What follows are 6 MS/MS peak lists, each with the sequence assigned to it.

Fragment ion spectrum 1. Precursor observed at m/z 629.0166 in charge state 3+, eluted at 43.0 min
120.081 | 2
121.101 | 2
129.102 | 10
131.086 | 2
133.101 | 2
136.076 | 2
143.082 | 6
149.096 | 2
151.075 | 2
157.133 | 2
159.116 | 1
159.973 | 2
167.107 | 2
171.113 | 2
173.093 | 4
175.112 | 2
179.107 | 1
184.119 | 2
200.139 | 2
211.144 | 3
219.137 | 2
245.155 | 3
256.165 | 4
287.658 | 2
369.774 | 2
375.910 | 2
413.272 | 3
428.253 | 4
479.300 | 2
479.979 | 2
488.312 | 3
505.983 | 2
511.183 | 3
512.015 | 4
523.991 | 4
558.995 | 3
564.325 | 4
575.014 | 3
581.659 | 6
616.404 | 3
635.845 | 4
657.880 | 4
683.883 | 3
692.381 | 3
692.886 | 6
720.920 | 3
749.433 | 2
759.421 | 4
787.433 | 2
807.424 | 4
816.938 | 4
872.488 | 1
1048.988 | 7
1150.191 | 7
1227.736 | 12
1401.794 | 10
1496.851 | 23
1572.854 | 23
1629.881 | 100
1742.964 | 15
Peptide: AALGGNSSPSAKDIKKILD
Confidence in the match: 90%
Peak identities:
120.081 | 2 ?
121.101 | 2 ?
129.102 | 10 ?
131.086 | 2 ?
133.101 | 2 ?
136.076 | 2 ?
143.082 | 6 b2
149.096 | 2 ?
151.075 | 2 ?
157.133 | 2 ?
159.116 | 1 ?
159.973 | 2 ?
167.107 | 2 ?
171.113 | 2 LG internal
173.093 | 4 ?
175.112 | 2 ?
179.107 | 1 ?
184.119 | 2 ?
200.139 | 2 AK internal
211.144 | 3 ?
219.137 | 2 ?
245.155 | 3 ?
256.165 | 4 b3
287.658 | 2 ?
369.774 | 2 ?
375.910 | 2 ?
413.272 | 3 ?
428.253 | 4 AKDI internal
479.300 | 2 ?
479.979 | 2 ?
488.312 | 3 y4
505.983 | 2 ?
511.183 | 3 ?
512.015 | 4 ?
523.991 | 4 ?
558.995 | 3 ?
564.325 | 4 ?
575.014 | 3 ?
581.659 | 6 y17+++
616.404 | 3 y5
635.845 | 4 ?
657.880 | 4 y12++
683.883 | 3 ?
692.381 | 3 ?
692.886 | 6 y13-NH3++
720.920 | 3 ?
749.433 | 2 ?
759.421 | 4 ?
787.433 | 2 ?
807.424 | 4 ?
816.938 | 4 ?
872.488 | 1 ?
1048.988 | 7 ?
1150.191 | 7 ?
1227.736 | 12 y11
1401.794 | 10 y13
1496.851 | 23 ?
1572.854 | 23 y15
1629.881 | 100 y16
1742.964 | 15 y17

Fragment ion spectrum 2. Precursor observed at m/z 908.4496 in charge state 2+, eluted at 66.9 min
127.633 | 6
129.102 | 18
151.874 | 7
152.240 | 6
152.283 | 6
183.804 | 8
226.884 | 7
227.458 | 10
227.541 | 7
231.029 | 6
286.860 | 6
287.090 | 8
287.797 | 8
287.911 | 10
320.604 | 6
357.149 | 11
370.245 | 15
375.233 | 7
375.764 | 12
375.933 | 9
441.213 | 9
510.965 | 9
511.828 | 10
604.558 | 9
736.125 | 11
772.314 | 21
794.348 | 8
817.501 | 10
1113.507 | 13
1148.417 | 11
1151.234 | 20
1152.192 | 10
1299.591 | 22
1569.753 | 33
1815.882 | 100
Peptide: IGAKFWEVISDEHGID
Confidence in the match: 90%
Peak identities:
127.633 | 6 ?
129.102 | 18 ?
151.874 | 7 ?
152.240 | 6 ?
152.283 | 6 ?
183.804 | 8 ?
226.884 | 7 ?
227.458 | 10 ?
227.541 | 7 ?
231.029 | 6 ?
286.860 | 6 ?
287.090 | 8 ?
287.797 | 8 ?
287.911 | 10 ?
320.604 | 6 ?
357.149 | 11 ?
370.245 | 15 b4
375.233 | 7 ?
375.764 | 12 ?
375.933 | 9 ?
441.213 | 9 y4
510.965 | 9 ?
511.828 | 10 ?
604.558 | 9 ?
736.125 | 11 ?
772.314 | 21 y7
794.348 | 8 ?
817.501 | 10 ?
1113.507 | 13 y10
1148.417 | 11 ?
1151.234 | 20 ?
1152.192 | 10 ?
1299.591 | 22 y11
1569.753 | 33 ?
1815.882 | 100 ?

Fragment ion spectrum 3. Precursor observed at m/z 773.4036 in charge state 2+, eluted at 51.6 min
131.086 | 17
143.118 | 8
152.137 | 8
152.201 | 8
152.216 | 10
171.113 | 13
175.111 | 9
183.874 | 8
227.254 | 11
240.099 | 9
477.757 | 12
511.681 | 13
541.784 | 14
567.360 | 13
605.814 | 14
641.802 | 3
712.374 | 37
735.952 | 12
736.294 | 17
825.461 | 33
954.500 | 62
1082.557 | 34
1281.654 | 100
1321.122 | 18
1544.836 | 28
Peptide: GIQRAADIEQQAVF
Confidence in the match: 99%
Peak identities:
131.086 | 17 ?
143.118 | 8 a2
152.137 | 8 ?
152.201 | 8 ?
152.216 | 10 ?
171.113 | 13 b2
175.111 | 9 ?
183.874 | 8 ?
227.254 | 11 ?
240.099 | 9 ?
477.757 | 12 b9++
511.681 | 13 ?
541.784 | 14 b10++
567.360 | 13 ?
605.814 | 14 b11++
641.802 | 3 ?
712.374 | 37 b7
735.952 | 12 ?
736.294 | 17 ?
825.461 | 33 b8
954.500 | 62 b9
1082.557 | 34 b10
1281.654 | 100 b12
1321.122 | 18 ?
1544.836 | 28 ?

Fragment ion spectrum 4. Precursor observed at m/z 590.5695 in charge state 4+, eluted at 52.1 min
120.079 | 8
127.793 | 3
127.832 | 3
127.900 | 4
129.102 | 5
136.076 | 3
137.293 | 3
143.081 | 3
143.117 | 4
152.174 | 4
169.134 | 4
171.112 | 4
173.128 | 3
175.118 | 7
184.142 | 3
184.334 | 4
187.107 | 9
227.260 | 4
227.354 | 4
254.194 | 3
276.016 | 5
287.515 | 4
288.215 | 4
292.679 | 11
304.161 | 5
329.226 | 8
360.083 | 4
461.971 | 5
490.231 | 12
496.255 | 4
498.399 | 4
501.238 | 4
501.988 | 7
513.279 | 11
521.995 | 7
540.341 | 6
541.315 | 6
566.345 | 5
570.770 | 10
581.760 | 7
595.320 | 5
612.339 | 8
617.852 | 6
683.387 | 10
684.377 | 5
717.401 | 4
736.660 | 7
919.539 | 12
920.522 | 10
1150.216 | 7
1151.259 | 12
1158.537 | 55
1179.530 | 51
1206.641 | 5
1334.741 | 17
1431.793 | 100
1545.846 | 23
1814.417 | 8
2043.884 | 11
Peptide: AAKNQVAMNPTNTVFDAKRLIG
Confidence in the match: 90%
Peak identities:
120.079 | 8 imm. F
127.793 | 3 ?
127.832 | 3 ?
127.900 | 4 ?
129.102 | 5 ?
136.076 | 3 ?
137.293 | 3 ?
143.081 | 3 b2
143.117 | 4 ?
152.174 | 4 ?
169.134 | 4 ?
171.112 | 4 y2-H2O
173.128 | 3 ?
175.118 | 7 ?
184.142 | 3 ?
184.334 | 4 ?
187.107 | 9 ?
227.260 | 4 ?
227.354 | 4 ?
254.194 | 3 ?
276.016 | 5 ?
287.515 | 4 ?
288.215 | 4 ?
292.679 | 11 ?
304.161 | 5 ?
329.226 | 8 y6++
360.083 | 4 ?
461.971 | 5 ?
490.231 | 12 ?
496.255 | 4 b5-NH3
498.399 | 4 ?
501.238 | 4 ?
501.988 | 7 ?
513.279 | 11 b5
521.995 | 7 ?
540.341 | 6 ?
541.315 | 6 ?
566.345 | 5 ?
570.770 | 10 ?
581.760 | 7 ?
595.320 | 5 b6-NH3
612.339 | 8 b6
617.852 | 6 ?
683.387 | 10 b7
684.377 | 5 ?
717.401 | 4 ?
736.660 | 7 ?
919.539 | 12 y8
920.522 | 10 ?
1150.216 | 7 ?
1151.259 | 12 ?
1158.537 | 55 ?
1179.530 | 51 ?
1206.641 | 5 ?
1334.741 | 17 y12
1431.793 | 100 y13
1545.846 | 23 y14
1814.417 | 8 ?
2043.884 | 11 ?

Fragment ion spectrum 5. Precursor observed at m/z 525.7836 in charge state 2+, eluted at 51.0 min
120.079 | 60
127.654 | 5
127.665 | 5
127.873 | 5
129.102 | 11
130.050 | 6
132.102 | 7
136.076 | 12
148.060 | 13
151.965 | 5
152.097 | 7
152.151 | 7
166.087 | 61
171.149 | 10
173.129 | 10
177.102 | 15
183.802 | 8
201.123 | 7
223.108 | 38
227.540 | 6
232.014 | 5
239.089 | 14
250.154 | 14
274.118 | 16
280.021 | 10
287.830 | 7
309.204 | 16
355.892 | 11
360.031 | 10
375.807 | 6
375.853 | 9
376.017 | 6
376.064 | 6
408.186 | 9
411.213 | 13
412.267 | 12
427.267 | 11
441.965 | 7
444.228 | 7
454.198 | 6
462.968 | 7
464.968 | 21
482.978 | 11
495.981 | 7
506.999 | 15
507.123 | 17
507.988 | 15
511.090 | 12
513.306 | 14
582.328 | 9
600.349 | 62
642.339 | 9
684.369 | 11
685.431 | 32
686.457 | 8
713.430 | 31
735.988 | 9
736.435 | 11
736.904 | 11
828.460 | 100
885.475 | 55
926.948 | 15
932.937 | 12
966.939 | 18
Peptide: ARIATSLDGF
Confidence in the match: 99%
Peak identities:
120.079 | 60 imm. F
127.654 | 5 ?
127.665 | 5 ?
127.873 | 5 ?
129.102 | 11 ?
130.050 | 6 ?
132.102 | 7 ?
136.076 | 12 ?
148.060 | 13 ?
151.965 | 5 ?
152.097 | 7 ?
152.151 | 7 ?
166.087 | 61 y1
171.149 | 10 ?
173.129 | 10 SL-CO internal
177.102 | 15 ?
183.802 | 8 ?
201.123 | 7 SL internal
223.108 | 38 y2
227.540 | 6 ?
232.014 | 5 ?
239.089 | 14 ?
250.154 | 14 ?
274.118 | 16 ?
280.021 | 10 ?
287.830 | 7 ?
309.204 | 16 ?
355.892 | 11 ?
360.031 | 10 ?
375.807 | 6 ?
375.853 | 9 ?
376.017 | 6 ?
376.064 | 6 ?
408.186 | 9 ?
411.213 | 13 ?
412.267 | 12 b4
427.267 | 11 ?
441.965 | 7 ?
444.228 | 7 ?
454.198 | 6 ?
462.968 | 7 ?
464.968 | 21 ?
482.978 | 11 ?
495.981 | 7 ?
506.999 | 15 ?
507.123 | 17 ?
507.988 | 15 ?
511.090 | 12 ?
513.306 | 14 ?
582.328 | 9 b6-H2O
600.349 | 62 b6
642.339 | 9 ?
684.369 | 11 ?
685.431 | 32 a7
686.457 | 8 ?
713.430 | 31 b7
735.988 | 9 ?
736.435 | 11 ?
736.904 | 11 ?
828.460 | 100 b8
885.475 | 55 b9
926.948 | 15 ?
932.937 | 12 ?
966.939 | 18 ?

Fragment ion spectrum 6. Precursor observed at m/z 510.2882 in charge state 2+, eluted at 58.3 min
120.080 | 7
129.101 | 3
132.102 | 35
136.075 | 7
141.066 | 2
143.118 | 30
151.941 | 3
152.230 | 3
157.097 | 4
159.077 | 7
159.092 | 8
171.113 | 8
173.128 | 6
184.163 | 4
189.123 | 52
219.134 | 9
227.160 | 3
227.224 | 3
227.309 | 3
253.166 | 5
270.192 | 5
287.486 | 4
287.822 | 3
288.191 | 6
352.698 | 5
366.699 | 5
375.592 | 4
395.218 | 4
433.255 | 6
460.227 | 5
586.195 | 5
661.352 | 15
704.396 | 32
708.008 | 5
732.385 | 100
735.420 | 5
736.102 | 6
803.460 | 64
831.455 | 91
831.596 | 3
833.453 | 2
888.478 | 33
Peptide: LRYPMAVGL
Confidence in the match: 95%
Peak identities:
120.080 | 7 ?
129.101 | 3 VG-CO internal
132.102 | 35 y1
136.075 | 7 imm. Y
141.066 | 2 ?
143.118 | 30 ?
151.941 | 3 ?
152.230 | 3 ?
157.097 | 4 VG internal
159.077 | 7 ?
159.092 | 8 ?
171.113 | 8 y2-H2O
173.128 | 6 ?
184.163 | 4 ?
189.123 | 52 y2
219.134 | 9 ?
227.160 | 3 ?
227.224 | 3 ?
227.309 | 3 ?
253.166 | 5 b2-NH3
270.192 | 5 b2
287.486 | 4 ?
287.822 | 3 ?
288.191 | 6 y3
352.698 | 5 ?
366.699 | 5 b6++
375.592 | 4 ?
395.218 | 4 ?
433.255 | 6 b3
460.227 | 5 ?
586.195 | 5 ?
661.352 | 15 b5
704.396 | 32 a6
708.008 | 5 ?
732.385 | 100 b6
735.420 | 5 ?
736.102 | 6 ?
803.460 | 64 a7
831.455 | 91 b7
831.596 | 3 ?
833.453 | 2 ?
888.478 | 33 b8

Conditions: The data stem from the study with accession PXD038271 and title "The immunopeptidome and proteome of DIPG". Source species: Homo sapiens. Data were acquired on peptides that had not been treated with a protease.